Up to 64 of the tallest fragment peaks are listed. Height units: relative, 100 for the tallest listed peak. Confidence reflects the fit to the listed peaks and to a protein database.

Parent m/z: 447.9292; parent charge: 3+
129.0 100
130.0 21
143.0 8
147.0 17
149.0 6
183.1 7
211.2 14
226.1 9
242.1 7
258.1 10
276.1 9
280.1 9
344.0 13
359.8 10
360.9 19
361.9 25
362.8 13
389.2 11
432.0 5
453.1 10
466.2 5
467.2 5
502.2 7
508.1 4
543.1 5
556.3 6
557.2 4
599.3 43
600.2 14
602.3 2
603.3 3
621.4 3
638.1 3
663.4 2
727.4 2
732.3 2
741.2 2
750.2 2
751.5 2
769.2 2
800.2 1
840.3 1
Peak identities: 276.1 [y2 +TR], 389.2 [y3 +L], 502.2 [y4 +I], 599.3 [y5 +P], 543.1 [y9++], 129.0 [b2++ +KK], 840.3 [b7], 258.1 [b4++ or y2-H2O], 600.2 [y5 M+1]
Best hit: KKEELDPILTR, 98%
Formula: C59H104N16O19; Error: -0.4 ppm; Matched intensity: 45%; Cleavages seen: 5 of 10; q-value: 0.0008; Protein's organism: Xenopus laevis; Neutral mass: 1340.766 Da

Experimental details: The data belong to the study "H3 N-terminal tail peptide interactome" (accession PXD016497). The sample under study is from Xenopus laevis. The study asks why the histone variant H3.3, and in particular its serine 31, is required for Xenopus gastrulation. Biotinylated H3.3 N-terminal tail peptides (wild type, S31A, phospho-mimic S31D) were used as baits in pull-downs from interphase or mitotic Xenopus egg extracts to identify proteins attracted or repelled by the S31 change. The sample: material: egg extract; extract: biotinylated H3.3 N-terminal tail peptide pull-down, streptavidin beads. Proteins were proteolysed with trypsin. Fragmentation: HCD; instrument: Orbitrap Fusion. Fragment tolerance: 0.5 m/z.